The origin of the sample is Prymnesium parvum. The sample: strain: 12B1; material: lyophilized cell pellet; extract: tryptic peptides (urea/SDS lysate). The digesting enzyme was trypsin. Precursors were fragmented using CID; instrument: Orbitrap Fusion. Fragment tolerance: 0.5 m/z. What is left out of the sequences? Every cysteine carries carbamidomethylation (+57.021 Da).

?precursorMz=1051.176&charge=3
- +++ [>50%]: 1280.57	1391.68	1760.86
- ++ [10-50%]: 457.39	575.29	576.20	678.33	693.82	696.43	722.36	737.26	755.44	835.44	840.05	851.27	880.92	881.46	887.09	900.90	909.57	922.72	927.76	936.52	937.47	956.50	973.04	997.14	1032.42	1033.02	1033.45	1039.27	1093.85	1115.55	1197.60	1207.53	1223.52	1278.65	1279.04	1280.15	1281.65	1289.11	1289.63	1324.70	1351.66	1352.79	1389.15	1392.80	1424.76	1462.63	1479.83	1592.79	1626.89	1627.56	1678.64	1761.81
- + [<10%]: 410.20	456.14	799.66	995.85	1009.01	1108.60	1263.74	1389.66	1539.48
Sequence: GRGTTTGYDQAVALPALQAGGDESLFAENNK
Confidence: 99%
PTMs: none; Chemical formula: C134H211N39O49; Calculated mass: 3150.5218 Da; Cleavages seen: 16 of 30; Order taken from the database: R2-A11, P15-A16, G21-E23, N29-K31
Peak annotations:
456.14  b5-NH3
575.29  y5
696.43  b14++
722.36  y6
835.44  y7
880.92  y17++
900.90  b18++
936.52  b19++
937.47  y18++
973.04  y19++
1032.42  y30+++
1108.60  b11
1115.55  b23++
1207.53  b12
1223.52  y11
1278.65  b13
1280.57  y12
1281.65  y12 13C
1289.11  b26++
1324.70  b27++
1351.66  y13
1352.79  y13 13C
1389.15  b28++
1391.68  b14
1392.80  b14 13C
1462.63  y14-NH3
1479.83  y14
1592.79  y15
1760.86  y17
1761.81  y17 13C